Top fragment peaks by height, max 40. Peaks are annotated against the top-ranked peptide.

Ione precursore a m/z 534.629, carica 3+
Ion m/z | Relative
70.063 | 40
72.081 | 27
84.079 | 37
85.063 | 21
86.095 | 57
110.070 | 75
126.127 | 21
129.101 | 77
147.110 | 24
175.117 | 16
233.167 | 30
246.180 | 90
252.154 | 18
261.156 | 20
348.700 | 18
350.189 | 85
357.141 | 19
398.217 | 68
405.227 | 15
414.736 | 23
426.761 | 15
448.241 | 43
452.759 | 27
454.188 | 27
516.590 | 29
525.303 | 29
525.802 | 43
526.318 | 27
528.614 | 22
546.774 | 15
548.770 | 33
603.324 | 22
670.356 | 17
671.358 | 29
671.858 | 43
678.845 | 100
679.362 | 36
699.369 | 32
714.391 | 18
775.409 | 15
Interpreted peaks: 147.110: y1 +K | 246.180: y2 +V | 699.369: y7 | 350.189: y7++ | 671.358: y12++ | 261.156: b2 +FI | 398.217: b3 +H | 775.409: b6 +LTY | 678.845: b12++ | 129.101: y1-H2O | 405.227: y8-H2O++ | 233.167: a2 | 528.614: prec-H2O+++ | 357.141: int(PSGD) | 454.188: int(PPSGD) | 70.063: immonium P | 72.081: immonium V | 84.079: immonium K-NH3 | 86.095: immonium L/I | 110.070: immonium H | 671.858: y12++ isotope
Top hit: FIHLTYKPPSGDVK - 90%
Chemical formula: C76H116N18O20; Backbone bonds with an ion: 6 of 13

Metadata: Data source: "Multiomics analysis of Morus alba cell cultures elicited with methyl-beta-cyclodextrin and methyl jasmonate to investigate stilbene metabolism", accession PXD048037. The sample was taken from Morus alba. Sample conditions: material: suspension culture cells; extract: total protein, phenol extraction, tryptic digest; time: 72 h. The proteins had been digested by trypsin. Note that the data were acquired on 6550 iFunnel Q-TOF LC/MS with CID fragmentation.